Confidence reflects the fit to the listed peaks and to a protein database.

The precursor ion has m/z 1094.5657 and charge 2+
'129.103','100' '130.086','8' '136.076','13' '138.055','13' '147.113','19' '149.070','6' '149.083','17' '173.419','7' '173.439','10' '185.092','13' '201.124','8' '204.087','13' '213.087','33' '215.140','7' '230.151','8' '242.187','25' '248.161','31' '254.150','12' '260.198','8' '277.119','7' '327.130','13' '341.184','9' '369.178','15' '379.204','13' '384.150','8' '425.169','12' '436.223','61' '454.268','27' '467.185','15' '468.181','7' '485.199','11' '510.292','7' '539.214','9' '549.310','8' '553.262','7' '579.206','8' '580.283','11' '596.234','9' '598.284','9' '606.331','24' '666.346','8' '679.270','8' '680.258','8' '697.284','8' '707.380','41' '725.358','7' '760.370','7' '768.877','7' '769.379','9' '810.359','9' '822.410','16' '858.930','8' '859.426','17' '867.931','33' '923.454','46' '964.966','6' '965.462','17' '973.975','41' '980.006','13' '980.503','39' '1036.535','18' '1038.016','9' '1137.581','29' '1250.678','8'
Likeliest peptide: IKPDPDNGTITITDTGIGMTK [0.99]
Theoretical neutral mass: 2187.1093 Da
Share of listed intensity explained: 72%
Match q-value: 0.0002
Measured neutral mass: 2187.117 Da
Order not fixed by the main ion series: P3-D4, P5-D6, N7-T9
Marked peaks:
ion	m/z
y1-H2O	129.103
y1-NH3	130.086
y1	147.113
internal-PD-CO	185.092
internal-PD	213.087
internal-TI	215.140
y2-H2O	230.151
b2	242.187
y2	248.161
internal-PDN	327.130
internal-KPD	341.184
y3	379.204
internal-PDNG	384.150
internal-PDPD	425.169
y4	436.223
b4	454.268
internal-PDNGT	485.199
internal-PDPDN	539.214
y5	549.310
internal-PDPDNG	596.234
internal-PDNGTI	598.284
y6	606.331
b6	666.346
y7	707.380
y8	822.410
y17-H2O²⁺	858.930
y17-NH3²⁺	859.426
y17²⁺	867.931
y9	923.454
y19-H2O²⁺	964.966
y19-NH3²⁺	965.462
y19²⁺	973.975
y10	1036.535
y20²⁺	1038.016
y11	1137.581
y12	1250.678

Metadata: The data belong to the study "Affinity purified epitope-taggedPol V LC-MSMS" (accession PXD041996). Sample: Arabidopsis thaliana. Sample details: strain: T87 cell line; material: cultured cells; genotype: stably expressing 3xFLAG-10xHis-NRPE1 and GFP; extract: anti-FLAG affinity purified Pol V complex; medium: JPL3 medium. The peptides result from digestion with trypsin. Setup: Q Exactive, HCD.